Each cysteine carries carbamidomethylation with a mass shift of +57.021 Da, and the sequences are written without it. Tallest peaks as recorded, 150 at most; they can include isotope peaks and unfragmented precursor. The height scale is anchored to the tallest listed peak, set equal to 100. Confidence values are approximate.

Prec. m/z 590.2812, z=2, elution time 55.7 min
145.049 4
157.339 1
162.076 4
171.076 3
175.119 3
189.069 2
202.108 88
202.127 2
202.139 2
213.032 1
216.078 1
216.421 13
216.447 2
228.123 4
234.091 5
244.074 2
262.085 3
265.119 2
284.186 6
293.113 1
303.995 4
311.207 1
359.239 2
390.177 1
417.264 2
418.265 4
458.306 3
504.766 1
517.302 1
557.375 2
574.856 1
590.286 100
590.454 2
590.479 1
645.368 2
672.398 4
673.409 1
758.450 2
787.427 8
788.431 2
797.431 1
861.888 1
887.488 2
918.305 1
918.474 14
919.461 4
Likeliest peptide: CTMDDVVAIR
Reliability: 0.99
Mods: only the fixed ones | Elemental formula: C47H82N14O17S2 | Mass error: +4.6 ppm | Bonds covered: 7 of 9 | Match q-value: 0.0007 | Protein match: Adipocyte fatty acid-binding protein (fabp4b, Q503X5) | Residues: 119-128 | Measured neutral mass: 1178.548 Da | Order not fixed by the main ion series: C1-T2, A8-I9
Annotation: y8 = 918.474 | y7 = 787.427 | a2 = 234.091 | y6 = 672.398 | y4 = 458.306 | b2 = 262.085 | y1 = 175.119 | y3 = 359.239 | y7 13C = 788.431 | y5 = 557.375 | b2-H2O = 244.074

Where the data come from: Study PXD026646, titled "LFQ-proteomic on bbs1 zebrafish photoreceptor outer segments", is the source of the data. The specimen is from Danio rerio. Experimental condition: material: photoreceptor outer segments (retina); genotype: wild type sibling; time: adult, 5 months; extract: sucrose gradient enriched outer segments. Cleavage enzyme: trypsin. Precursors were fragmented using HCD; instrument: Q Exactive HF.